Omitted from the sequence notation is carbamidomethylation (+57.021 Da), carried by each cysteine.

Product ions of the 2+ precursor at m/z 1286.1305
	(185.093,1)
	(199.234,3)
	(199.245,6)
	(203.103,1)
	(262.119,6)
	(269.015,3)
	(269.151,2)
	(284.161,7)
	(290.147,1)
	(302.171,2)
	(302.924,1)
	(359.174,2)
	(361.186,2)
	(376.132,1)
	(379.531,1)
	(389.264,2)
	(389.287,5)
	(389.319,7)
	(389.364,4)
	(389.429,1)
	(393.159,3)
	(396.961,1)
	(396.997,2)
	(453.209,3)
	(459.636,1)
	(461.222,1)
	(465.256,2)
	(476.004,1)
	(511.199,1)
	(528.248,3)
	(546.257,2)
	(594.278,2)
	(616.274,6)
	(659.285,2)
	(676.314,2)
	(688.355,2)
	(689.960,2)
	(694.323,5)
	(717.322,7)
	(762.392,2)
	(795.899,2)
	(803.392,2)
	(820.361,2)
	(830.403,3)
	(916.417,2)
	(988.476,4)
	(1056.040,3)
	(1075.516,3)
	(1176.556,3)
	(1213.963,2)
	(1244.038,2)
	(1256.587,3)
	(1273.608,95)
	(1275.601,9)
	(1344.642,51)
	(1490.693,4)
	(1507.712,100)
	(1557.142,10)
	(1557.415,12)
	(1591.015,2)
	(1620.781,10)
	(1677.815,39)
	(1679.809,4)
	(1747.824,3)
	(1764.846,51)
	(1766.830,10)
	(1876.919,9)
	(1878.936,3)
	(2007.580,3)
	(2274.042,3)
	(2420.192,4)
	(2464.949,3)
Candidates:
* TTVFNMLSGIYAPTSGTITYYDR (99%)
PTMs: none
Monoisotopic mass: 2570.2363 Da
Precursor mass error: +3.9 ppm
Matched intensity: 74%
Backbone bonds with an ion: 17 of 22
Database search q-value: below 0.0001
Residues whose order the peaks leave open: F4-M6, G16-T17, D22-R23
Ion assignments:
* 185.093 = b(2)-H2O
* 203.103 = b(2)
* 262.119 = internal FN
* 284.161 = b(3)-H2O
* 290.147 = y(2)
* 302.171 = b(3)
* 359.174 = internal NML
* 361.186 = internal VFN
* 393.159 = internal FNM
* 453.209 = y(3)
* 546.257 = b(5)-NH3
* 616.274 = y(4)
* 676.314 = b(6)-H2O
* 694.323 = b(6)
* 717.322 = y(5)
* 830.403 = y(6)
* 988.476 = y(8)
* 1075.516 = y(9)
* 1176.556 = y(10)
* 1256.587 = y(11)-NH3
* 1273.608 = y(11)
* 1344.642 = y(12)
* 1490.693 = y(13)-NH3
* 1507.712 = y(13)
* 1620.781 = y(14)
* 1677.815 = y(15)
* 1747.824 = y(16)-NH3
* 1764.846 = y(16)

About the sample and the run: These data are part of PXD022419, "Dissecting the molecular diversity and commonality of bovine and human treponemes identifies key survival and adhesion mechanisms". Proteins were digested with trypsin. The spectra were recorded on Q Exactive.